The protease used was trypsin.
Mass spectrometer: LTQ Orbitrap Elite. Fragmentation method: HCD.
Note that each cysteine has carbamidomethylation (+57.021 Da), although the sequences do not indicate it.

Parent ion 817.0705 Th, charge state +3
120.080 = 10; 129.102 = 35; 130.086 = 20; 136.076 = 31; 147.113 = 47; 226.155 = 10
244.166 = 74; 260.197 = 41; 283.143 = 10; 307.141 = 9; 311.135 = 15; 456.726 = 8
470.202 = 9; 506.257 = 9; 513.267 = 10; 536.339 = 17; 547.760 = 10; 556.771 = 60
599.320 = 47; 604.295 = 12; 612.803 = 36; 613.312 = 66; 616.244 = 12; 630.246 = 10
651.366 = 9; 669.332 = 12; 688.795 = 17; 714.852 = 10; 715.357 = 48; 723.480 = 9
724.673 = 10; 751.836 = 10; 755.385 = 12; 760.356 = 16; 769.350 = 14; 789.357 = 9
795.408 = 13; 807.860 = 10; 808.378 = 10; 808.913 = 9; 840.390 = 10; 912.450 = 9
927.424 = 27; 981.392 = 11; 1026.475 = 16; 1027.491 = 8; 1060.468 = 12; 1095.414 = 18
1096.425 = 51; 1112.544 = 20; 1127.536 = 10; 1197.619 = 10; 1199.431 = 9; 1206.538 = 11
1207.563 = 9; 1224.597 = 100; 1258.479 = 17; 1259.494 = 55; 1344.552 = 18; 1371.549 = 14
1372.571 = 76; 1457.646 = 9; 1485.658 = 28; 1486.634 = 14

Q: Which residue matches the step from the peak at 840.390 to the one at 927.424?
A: Observed difference: 87.034. Matching residue: serine (S). Residue mass: 87.032.

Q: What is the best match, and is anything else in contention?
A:
* RNAEKPTDAEIPTVSAADIYCK | 99%

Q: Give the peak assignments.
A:
129.102 → y1-H2O
130.086 → y1-NH3
136.076 → Imm-Y
147.113 → y1
226.155 → int KP
307.141 → y2
456.726 → b8 2+
470.202 → y3
547.760 → b10-H2O 2+
556.771 → b10 2+
599.320 → b5
604.295 → y11-NH3 2+
612.803 → y11 2+
613.312 → b11 2+
669.332 → y12 2+
769.350 → y6
840.390 → y7
912.450 → b8
927.424 → y8
1026.475 → y9
1112.544 → b10
1127.536 → y10
1207.563 → y11-NH3
1224.597 → y11

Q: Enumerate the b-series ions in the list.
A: b5, b8, b10 and b11.